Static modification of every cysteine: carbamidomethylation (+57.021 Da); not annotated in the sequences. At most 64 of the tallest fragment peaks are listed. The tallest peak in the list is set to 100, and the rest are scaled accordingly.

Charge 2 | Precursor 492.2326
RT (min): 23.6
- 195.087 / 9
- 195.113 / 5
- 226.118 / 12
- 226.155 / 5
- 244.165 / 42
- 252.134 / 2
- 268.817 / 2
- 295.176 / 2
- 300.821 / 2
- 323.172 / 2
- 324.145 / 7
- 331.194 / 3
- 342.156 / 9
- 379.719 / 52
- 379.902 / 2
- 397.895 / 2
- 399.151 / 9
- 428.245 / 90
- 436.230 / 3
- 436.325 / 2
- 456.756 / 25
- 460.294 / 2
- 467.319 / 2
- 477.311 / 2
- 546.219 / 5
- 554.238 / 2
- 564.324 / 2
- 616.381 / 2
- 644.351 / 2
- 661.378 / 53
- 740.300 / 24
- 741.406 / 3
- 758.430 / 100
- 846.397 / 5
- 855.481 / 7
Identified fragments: 244.17 -> y(2) +PK | 846.40 -> y(8) | 195.09 -> b(2) +HG | 342.16 -> b(3) +F | 554.24 -> b(5) +PD | 740.30 -> b(7) +AD | 226.16 -> y(2)-H2O | 324.15 -> b(3)-H2O
Best match: HGFPDADPK, near certain, 99%
Chemical formula: C44H62N12O14 | Precursor mass error: -0.2 ppm | Explained intensity: 21% | Backbone bonds with an ion: 5 of 8 | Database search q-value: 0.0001 | Neutral mass: 982.451 Da | Order not shown by the fragments: P4-D5, A6-D7, P8-K9

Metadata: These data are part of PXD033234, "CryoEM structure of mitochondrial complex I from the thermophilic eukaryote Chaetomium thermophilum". The sample analysed here came from Thermochaetoides thermophila. The sample: material: purified mitochondrial complex I. Protease: trypsin. MS2 spectra: HCD, acquired on Orbitrap Fusion Lumos.